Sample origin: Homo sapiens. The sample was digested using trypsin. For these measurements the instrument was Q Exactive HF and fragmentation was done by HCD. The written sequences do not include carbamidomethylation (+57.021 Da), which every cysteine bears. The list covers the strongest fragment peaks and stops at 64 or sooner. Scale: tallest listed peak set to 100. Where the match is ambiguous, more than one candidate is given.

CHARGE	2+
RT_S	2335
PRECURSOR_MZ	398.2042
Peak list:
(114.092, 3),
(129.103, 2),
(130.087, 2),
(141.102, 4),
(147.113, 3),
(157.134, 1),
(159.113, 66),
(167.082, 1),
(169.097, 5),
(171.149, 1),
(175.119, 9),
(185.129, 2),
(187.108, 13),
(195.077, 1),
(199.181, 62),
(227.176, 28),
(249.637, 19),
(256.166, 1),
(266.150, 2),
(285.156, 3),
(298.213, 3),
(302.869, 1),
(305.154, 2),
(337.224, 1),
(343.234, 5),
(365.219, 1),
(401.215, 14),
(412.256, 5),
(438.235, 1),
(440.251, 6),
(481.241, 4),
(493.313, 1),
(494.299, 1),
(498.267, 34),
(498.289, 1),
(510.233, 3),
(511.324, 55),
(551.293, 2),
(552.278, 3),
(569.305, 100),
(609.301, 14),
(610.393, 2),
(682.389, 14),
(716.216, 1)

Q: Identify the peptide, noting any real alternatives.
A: SVVS[Phospho]PVK 0.99

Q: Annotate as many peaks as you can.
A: 147.113 y_1, 343.234 y_3, 510.233 y_4, 609.301 y_5, 305.154 y_5++, 187.108 b_2, 129.103 y_1-H2O, 130.087 y_1-NH3, 412.256 y_4-H3PO4, 511.324 y_5-H3PO4, 256.166 y_5-H3PO4++, 610.393 y_6-H3PO4, 169.097 b_2-H2O, 159.113 a_2